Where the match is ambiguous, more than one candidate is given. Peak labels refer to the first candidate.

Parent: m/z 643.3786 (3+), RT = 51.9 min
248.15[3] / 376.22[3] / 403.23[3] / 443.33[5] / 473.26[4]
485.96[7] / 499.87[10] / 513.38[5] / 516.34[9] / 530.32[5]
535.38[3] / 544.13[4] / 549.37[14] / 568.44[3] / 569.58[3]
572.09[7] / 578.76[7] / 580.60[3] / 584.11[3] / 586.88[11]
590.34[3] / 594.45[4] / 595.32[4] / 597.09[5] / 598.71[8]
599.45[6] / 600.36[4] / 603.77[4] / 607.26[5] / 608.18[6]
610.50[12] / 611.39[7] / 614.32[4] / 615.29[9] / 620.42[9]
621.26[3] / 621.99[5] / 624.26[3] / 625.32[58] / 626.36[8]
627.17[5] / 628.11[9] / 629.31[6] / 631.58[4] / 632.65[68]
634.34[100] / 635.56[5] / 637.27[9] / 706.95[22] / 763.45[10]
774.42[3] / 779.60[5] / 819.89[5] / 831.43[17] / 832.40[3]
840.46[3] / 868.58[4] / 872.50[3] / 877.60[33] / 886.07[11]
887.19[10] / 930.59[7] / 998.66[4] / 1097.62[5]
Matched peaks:
877.60	b13++
706.95	b10++
831.43	y6
549.37	b8++
610.50	b3-H2O
763.45	b11++
499.87	b7++
516.34	y4
930.59	y7
1097.62	b8
998.66	b7
594.45	y10++
832.40	y6 isotope
403.23	y3
First choice: (tmt)-LRELGSLVWELLDR
Reliability: 0.99
Calculated mass: 1927.1094 Da
Mass error: +2.4 ppm
Cleavages seen: 6 of 13
Protein: NADPH-dependent diflavin oxidoreductase 1 (NDOR1, Q9UHB4)
Residues: 528-541
Taxon: Homo sapiens
Stretches of unproven order: L1-L4, G5-L7, W9-E10, L12-D13

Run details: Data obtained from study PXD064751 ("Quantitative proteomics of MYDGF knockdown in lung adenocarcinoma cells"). The sample under study is from Homo sapiens. Protein in TEABC, TCEP reduction, MMTS alkylation, trypsin digestion, TMT 6-plex labelling and pooling; SCX fractionation then nano reversed-phase C18 LC-MS/MS on an Orbitrap Fusion Lumos. Enzyme: trypsin. Which instrument and fragmentation? Orbitrap Fusion Lumos and CID. Fragments were measured at unit resolution, so match them within 0.5 m/z.